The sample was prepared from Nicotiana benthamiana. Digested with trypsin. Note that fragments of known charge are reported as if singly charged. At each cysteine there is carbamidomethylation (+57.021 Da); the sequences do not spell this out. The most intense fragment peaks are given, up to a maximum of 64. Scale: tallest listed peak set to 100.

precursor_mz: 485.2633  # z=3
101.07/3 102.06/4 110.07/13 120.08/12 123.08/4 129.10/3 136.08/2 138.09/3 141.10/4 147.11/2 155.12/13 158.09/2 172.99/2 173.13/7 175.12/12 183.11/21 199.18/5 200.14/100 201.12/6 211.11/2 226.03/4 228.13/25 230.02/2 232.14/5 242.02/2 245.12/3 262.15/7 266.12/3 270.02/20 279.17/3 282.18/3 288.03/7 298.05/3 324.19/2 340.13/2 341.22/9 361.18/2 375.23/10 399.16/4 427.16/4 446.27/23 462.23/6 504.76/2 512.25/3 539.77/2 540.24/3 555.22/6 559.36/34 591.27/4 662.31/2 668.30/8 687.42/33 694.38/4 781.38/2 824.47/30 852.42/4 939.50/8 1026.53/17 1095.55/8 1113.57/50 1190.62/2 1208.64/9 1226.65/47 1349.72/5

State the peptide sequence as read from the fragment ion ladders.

For precursor m/z 485.2633 and charge 3+: neutral mass 1452.768 Da.

The y series is read from the C-terminus and starts from water plus a proton (19.018):
y1 175.12: +156.10 = R
y2 262.15: +87.03 = S
y3 375.23: +113.08 = L/I
y4 446.27: +71.04 = A
y5 559.36: +113.09 = L/I
y6 687.42: +128.06 = Q
y7 824.47: +137.05 = H
y8 939.50: +115.03 = D
y9 1026.53: +87.03 = S
y10 1113.57: +87.04 = S
y11 1226.65: +113.08 = L/I
MH+ - last y ion: 227.13 = maybe A + R, or L/I + N, or Q + V; order not shown

Reading the b ions from the N-terminus, with a proton (1.007) as the start:
b2 228.13: +227.12 = maybe A + R, or L/I + N, or Q + V; order not shown
b3 341.22: +113.09 = L/I

That gives {227.12}LSSDHQLALSR; these steps do not settle the rest. L is written for L/I.

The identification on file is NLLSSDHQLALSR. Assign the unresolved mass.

NL weighs 227.127, for the gap of 227.12.
Total: 1452.768 Da calculated, 1452.768 Da from the precursor.

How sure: near certain
Ions assigned: immonium Q 101.07, immonium H 110.07, y1-NH3 158.09, LS-CO internal 173.13, y1 175.12, LS-H2O internal 183.11, a2 200.14, LS internal 201.12, b2-NH3 211.11, b2 228.13, y2-NH3 245.12, y2 262.15, HQ internal 266.12, b3-NH3 324.19, SDH internal 340.13, b3 341.22, y3 375.23, SSDH internal 427.16, y4 446.27, b9^2+ 504.76, y5 559.36, y6 687.42, y7 824.47, y8 939.50, y9 1026.53, y10-H2O 1095.55, y10 1113.57, y11-H2O 1208.64, y11 1226.65